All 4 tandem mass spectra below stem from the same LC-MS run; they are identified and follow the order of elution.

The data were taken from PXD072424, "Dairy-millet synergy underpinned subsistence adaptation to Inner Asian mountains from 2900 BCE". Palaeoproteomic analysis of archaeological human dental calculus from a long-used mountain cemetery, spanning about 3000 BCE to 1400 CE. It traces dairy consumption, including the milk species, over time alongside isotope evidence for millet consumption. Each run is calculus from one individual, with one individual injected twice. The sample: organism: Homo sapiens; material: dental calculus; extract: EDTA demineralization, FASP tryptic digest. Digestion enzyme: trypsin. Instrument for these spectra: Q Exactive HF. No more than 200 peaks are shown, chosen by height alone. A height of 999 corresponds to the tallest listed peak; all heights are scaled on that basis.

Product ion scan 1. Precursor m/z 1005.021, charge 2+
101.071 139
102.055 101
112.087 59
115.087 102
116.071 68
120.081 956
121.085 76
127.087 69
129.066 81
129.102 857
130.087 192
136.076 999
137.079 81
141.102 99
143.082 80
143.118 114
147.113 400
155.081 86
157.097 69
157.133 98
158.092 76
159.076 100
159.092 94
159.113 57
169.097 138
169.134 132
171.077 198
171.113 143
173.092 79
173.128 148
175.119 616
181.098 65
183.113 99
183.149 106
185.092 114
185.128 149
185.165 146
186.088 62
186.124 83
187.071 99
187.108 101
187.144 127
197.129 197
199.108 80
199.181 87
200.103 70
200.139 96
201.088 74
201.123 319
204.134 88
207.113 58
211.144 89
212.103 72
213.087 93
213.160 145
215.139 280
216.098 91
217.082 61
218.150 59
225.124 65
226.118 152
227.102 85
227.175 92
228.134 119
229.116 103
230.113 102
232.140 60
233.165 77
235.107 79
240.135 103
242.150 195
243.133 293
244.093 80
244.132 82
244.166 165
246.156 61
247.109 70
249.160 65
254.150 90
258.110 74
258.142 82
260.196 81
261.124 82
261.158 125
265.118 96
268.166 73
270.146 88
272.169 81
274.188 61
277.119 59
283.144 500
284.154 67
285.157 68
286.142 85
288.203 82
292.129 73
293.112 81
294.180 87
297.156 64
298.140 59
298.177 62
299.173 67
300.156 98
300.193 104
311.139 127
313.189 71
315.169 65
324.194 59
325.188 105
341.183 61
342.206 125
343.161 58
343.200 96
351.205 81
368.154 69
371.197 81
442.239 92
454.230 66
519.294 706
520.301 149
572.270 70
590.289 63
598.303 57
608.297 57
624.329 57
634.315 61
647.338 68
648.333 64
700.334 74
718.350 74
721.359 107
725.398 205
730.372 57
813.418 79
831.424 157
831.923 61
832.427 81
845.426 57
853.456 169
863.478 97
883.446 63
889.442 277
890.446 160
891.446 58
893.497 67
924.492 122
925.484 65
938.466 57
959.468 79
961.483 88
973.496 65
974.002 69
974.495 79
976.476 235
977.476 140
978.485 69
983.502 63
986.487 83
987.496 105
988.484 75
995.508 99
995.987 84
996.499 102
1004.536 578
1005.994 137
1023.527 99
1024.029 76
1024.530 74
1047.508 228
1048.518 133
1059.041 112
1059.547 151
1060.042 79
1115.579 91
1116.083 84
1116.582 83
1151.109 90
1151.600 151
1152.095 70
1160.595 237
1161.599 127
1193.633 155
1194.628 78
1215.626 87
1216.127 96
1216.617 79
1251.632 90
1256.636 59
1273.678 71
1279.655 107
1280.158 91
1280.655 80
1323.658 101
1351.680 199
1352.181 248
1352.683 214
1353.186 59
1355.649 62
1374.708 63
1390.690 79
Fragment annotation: 147.113 (y1) | 294.180 (y2) | 351.205 (y3) | 519.294 (y5) | 634.315 (y6) | 721.359 (y7) | 889.442 (y9) | 976.476 (y10) | 1047.508 (y11) | 1160.595 (y12) | 1273.678 (y13) | 129.066 (b2) | 242.150 (b3) | 371.197 (b4) | 129.102 (y1-H2O) | 130.087 (y1-NH3) | 718.350 (b7-H2O) | 831.424 (b8-H2O) | 101.071 (a2) | 343.200 (a4) | 226.118 (internal PAG) | 343.161 (internal SPAS) | 102.055 (imm(E)) | 120.081 (imm(F)) | 136.076 (imm(Y)) | 121.085 (imm(F) isotope) | 137.079 (imm(Y) isotope) | 520.301 (y5 isotope) | 832.427 (b8-H2O isotope) | 890.446 (y9 isotope) | 891.446 (y9 2nd isotope) | 977.476 (y10 isotope) | 978.485 (y10 2nd isotope) | 1048.518 (y11 isotope) | 1161.599 (y12 isotope)
Peptide: GALEYTTIIASPASDPAGFK (prob. 99%)
Mods: none
Chemical formula: C91H141N21O30
Bond coverage: 14 of 19

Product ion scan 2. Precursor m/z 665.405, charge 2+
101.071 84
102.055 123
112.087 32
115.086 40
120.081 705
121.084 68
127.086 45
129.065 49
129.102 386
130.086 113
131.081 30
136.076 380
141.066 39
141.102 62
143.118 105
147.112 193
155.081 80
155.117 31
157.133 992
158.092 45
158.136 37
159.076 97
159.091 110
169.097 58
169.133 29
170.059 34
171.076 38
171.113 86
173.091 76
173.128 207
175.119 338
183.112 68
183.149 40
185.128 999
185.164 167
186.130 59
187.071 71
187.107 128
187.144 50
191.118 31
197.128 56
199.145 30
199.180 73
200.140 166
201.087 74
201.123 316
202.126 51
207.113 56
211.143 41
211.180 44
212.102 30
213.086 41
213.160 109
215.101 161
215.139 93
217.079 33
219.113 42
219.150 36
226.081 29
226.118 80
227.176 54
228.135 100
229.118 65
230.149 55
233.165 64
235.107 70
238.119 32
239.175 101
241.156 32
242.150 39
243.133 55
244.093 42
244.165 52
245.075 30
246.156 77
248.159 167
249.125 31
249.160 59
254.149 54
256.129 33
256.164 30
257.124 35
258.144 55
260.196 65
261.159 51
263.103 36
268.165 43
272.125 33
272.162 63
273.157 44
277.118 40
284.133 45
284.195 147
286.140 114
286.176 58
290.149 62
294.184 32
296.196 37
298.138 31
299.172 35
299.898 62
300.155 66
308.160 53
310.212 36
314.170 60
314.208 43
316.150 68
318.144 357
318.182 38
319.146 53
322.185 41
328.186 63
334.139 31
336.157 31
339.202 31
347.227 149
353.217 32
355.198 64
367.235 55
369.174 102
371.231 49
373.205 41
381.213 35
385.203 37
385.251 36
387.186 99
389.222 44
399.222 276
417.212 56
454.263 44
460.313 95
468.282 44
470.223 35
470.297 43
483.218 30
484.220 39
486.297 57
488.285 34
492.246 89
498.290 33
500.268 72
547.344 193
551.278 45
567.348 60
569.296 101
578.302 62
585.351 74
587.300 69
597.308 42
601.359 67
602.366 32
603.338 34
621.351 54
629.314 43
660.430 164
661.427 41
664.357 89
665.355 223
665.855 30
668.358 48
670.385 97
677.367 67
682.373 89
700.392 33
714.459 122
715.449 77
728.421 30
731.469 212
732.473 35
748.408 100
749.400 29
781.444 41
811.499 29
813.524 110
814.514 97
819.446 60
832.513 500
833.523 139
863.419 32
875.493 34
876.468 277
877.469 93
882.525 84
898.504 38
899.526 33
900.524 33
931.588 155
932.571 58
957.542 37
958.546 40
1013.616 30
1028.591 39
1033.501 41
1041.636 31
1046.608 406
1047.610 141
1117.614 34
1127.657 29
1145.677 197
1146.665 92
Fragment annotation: 147.112 (y1) | 248.159 (y2) | 347.227 (y3) | 460.313 (y4) | 547.344 (y5) | 660.430 (y6) | 731.469 (y7) | 832.513 (y8) | 931.588 (y9) | 1046.608 (y10) | 1145.677 (y11) | 185.128 (b2) | 284.195 (b3) | 399.222 (b4) | 498.290 (b5) | 670.385 (b7) | 129.102 (y1-H2O) | 130.086 (y1-NH3) | 230.149 (y2-H2O) | 814.514 (y8-H2O) | 1028.591 (y10-H2O) | 1127.657 (y11-H2O) | 381.213 (b4-H2O) | 157.133 (a2) | 371.231 (a4) | 470.297 (a5) | 254.149 (internal VTA-H2O) | 268.165 (internal TAL-H2O) | 272.162 (internal VTA) | 286.176 (internal TAL) | 296.196 (internal LSL-H2O) | 298.138 (internal DVT-H2O) | 314.170 (internal VDV) | 314.208 (internal LSL) | 316.150 (internal DVT) | 328.186 (internal LVD) | 373.205 (internal TALS) | 387.186 (internal DVTA) | 158.136 (a2 isotope) | 186.130 (b2 isotope) | 249.160 (y2 isotope) | 732.473 (y7 isotope) | 833.523 (y8 isotope) | 1047.610 (y10 isotope)
Peptide: ALVDVTALSLVTK (prob. 99%)
Mods: none
Chemical formula: C60H108N14O19
Bond coverage: 11 of 12

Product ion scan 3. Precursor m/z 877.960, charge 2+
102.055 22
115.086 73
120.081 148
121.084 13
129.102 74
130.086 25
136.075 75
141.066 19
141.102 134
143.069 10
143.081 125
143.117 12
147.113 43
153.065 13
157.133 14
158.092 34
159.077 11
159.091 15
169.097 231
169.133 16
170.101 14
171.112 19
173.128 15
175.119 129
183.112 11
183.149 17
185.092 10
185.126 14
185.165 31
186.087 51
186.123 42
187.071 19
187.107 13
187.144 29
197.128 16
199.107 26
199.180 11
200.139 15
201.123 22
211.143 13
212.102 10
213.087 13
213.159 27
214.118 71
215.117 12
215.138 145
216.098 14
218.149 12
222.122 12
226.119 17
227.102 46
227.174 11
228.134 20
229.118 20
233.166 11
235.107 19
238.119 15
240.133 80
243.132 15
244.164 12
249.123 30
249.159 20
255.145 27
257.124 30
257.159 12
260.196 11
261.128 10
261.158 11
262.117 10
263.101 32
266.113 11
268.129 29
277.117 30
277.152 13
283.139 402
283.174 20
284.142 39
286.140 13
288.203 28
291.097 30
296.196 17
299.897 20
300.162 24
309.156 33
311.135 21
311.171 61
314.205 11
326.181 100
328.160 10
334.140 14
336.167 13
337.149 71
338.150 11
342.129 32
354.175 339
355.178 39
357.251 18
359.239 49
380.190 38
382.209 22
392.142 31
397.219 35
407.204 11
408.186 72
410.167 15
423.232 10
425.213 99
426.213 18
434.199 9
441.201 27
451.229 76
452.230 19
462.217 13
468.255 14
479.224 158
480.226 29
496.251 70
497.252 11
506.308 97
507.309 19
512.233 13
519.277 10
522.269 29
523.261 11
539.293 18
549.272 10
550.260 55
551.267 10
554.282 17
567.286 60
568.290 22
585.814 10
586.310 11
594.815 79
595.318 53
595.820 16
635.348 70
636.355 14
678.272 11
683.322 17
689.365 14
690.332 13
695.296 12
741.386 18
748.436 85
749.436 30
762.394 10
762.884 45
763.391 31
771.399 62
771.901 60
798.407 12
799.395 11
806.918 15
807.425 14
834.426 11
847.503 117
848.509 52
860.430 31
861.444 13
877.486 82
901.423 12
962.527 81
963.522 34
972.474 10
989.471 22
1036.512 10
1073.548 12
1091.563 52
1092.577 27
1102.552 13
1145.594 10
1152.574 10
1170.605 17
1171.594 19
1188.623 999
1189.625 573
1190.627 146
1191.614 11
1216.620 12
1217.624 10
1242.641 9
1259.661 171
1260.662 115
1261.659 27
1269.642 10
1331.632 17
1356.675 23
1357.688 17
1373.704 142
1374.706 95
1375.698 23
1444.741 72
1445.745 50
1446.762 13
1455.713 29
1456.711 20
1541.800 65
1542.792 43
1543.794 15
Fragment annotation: 175.119 (y1) | 288.203 (y2) | 359.239 (y3) | 506.308 (y4) | 635.348 (y5) | 748.436 (y6) | 847.503 (y7) | 962.527 (y8) | 1091.563 (y9) | 1188.623 (y10) | 594.815 (y10++) | 1259.661 (y11) | 1373.704 (y12) | 1444.741 (y13) | 1541.800 (y14) | 771.399 (y14++) | 806.918 (y15++) | 143.081 (b2) | 214.118 (b3) | 311.171 (b4) | 382.209 (b5) | 496.251 (b6) | 567.286 (b7) | 158.092 (y1-NH3) | 1170.605 (y10-H2O) | 1171.594 (y10-NH3) | 585.814 (y10-H2O++) | 1242.641 (y11-NH3) | 1356.675 (y12-NH3) | 762.394 (y14-H2O++) | 762.884 (y14-NH3++) | 798.407 (y15-NH3++) | 479.224 (b6-NH3) | 549.272 (b7-H2O) | 550.260 (b7-NH3) | 989.471 (b11-H2O) | 1102.552 (b12-H2O) | 115.086 (a2) | 186.123 (a3) | 283.174 (a4) | 468.255 (a6) | 539.293 (a7) | 141.102 (internal AP-CO) | 157.133 (internal AI-CO) | 169.097 (internal AP) | 185.126 (internal AI) | 185.165 (internal VI-CO) | 186.087 (internal AN) | 199.107 (internal PE-CO) | 213.159 (internal VI) | 215.138 (internal IE-CO) | 227.102 (internal PE) | 240.133 (internal AAP) | 243.132 (internal IE) | 249.123 (internal EF-CO) | 257.124 (internal ANA) | 277.117 (internal EF) | 283.139 (internal PAN) | 342.129 (internal PED) | 354.175 (internal APAN) | 441.201 (internal PEDV) | 451.229 (internal PANAP) | 554.282 (internal PEDVI) | 683.322 (internal PEDVIE) | 102.055 (imm(E)) | 120.081 (imm(F)) | 121.084 (imm(F) isotope) | 170.101 (internal AP isotope) | 284.142 (internal PAN isotope) | 355.178 (internal APAN isotope) | 452.230 (internal PANAP isotope) | 480.226 (b6-NH3 isotope) | 497.252 (b6 isotope) | 507.309 (y4 isotope) | 551.267 (b7-NH3 isotope) | 568.290 (b7 isotope) | 595.318 (y10++ isotope) | 595.820 (y10++ 2nd isotope) | 636.355 (y5 isotope) | 749.436 (y6 isotope) | 763.391 (y14-NH3++ isotope) | 771.901 (y14++ isotope) | 807.425 (y15++ isotope) | 848.509 (y7 isotope) | 963.522 (y8 isotope) | 1189.625 (y10 isotope) | 1190.627 (y10 2nd isotope) | 1260.662 (y11 isotope) | 1261.659 (y11 2nd isotope) | 1357.688 (y12-NH3 isotope) | 1374.706 (y12 isotope) | 1375.698 (y12 2nd isotope) | 1445.745 (y13 isotope) | 1542.792 (y14 isotope) | 1543.794 (y14 2nd isotope)
Peptide: AAAPANAPEDVIEFAIR (prob. 99%)
Mods: none
Chemical formula: C78H123N21O25
Bond coverage: 15 of 16

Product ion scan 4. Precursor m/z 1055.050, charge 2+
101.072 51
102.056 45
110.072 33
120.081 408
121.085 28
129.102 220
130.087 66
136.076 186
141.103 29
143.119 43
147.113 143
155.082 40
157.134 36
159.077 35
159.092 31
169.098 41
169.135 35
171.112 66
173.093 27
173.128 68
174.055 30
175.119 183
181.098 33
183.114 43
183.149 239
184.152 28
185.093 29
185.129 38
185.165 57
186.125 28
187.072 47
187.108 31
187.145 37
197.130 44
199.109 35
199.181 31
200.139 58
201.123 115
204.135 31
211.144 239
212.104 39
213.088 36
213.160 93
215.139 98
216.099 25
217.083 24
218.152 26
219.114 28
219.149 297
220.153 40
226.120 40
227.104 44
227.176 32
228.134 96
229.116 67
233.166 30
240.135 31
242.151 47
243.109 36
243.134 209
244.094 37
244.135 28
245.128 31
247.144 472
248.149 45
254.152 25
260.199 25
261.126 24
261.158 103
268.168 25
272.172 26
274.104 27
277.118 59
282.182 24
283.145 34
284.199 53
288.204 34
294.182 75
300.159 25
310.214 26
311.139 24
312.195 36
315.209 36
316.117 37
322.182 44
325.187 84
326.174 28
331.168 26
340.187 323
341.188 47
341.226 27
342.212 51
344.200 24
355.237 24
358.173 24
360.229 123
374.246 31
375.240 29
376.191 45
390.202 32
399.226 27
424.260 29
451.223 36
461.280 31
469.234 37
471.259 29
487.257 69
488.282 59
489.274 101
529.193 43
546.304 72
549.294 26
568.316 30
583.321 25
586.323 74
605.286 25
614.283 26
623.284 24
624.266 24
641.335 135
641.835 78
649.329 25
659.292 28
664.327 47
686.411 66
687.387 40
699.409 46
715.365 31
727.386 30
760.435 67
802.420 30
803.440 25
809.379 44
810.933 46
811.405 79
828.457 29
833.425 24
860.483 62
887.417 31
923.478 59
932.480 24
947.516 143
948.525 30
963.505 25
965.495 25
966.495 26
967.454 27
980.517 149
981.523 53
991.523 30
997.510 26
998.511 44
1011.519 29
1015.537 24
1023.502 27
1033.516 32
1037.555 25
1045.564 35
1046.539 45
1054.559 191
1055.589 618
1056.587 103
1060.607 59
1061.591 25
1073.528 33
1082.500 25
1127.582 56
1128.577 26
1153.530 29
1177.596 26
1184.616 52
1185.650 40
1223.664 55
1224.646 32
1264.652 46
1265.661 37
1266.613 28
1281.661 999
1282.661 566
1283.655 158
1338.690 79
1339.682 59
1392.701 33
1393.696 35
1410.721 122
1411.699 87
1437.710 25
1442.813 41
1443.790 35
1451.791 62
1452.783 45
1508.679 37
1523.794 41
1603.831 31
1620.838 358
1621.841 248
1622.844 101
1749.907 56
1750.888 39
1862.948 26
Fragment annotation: 175.119 (y1) | 288.204 (y2) | 375.240 (y3) | 546.304 (y5) | 760.435 (y7) | 980.517 (y9) | 1127.582 (y10) | 1184.616 (y11) | 1281.661 (y12) | 641.335 (y12++) | 1410.721 (y13) | 1523.794 (y14) | 810.933 (y15++) | 1749.907 (y16) | 1862.948 (y17) | 247.144 (b2) | 360.229 (b3) | 489.274 (b4) | 586.323 (b5) | 699.409 (b6) | 828.457 (b7) | 1620.838 (b15) | 963.505 (y9-NH3) | 1264.652 (y12-NH3) | 1392.701 (y13-H2O) | 1393.696 (y13-NH3) | 1603.831 (y15-NH3) | 802.420 (y15-NH3++) | 923.478 (y17-NH3++) | 342.212 (b3-H2O) | 471.259 (b4-H2O) | 568.316 (b5-H2O) | 219.149 (a2) | 461.280 (a4) | 1046.539 (precursor-NH3++) | 143.119 (internal LG-CO) | 155.082 (internal PG) | 171.112 (internal LG) | 173.128 (internal SL-CO) | 183.114 (internal SL-H2O) | 183.149 (internal PL-CO) | 185.165 (internal VL-CO) | 187.145 (internal TL-CO) | 197.130 (internal TL-H2O) | 199.109 (internal EP-CO) | 201.123 (internal SL) | 211.144 (internal PL) | 213.160 (internal VL) | 215.139 (internal TL) | 227.104 (internal EP) | 243.134 (internal LE) | 340.187 (internal LEP) | 469.234 (internal EPLE) | 623.284 (internal PGFGYT) | 102.056 (imm(E)) | 120.081 (imm(F)) | 136.076 (imm(Y)) | 121.085 (imm(F) isotope) | 184.152 (internal PL-CO isotope) | 220.153 (a2 isotope) | 244.135 (internal LE isotope) | 248.149 (b2 isotope) | 341.188 (internal LEP isotope) | 641.835 (y12++ isotope) | 981.523 (y9 isotope) | 1128.577 (y10 isotope) | 1265.661 (y12-NH3 isotope) | 1282.661 (y12 isotope) | 1283.655 (y12 2nd isotope) | 1621.841 (b15 isotope) | 1622.844 (b15 2nd isotope)
Peptide: FVLEPLEPGFGYTLGNSLR (prob. 99%)
Mods: none
Chemical formula: C99H149N23O28
Bond coverage: 15 of 18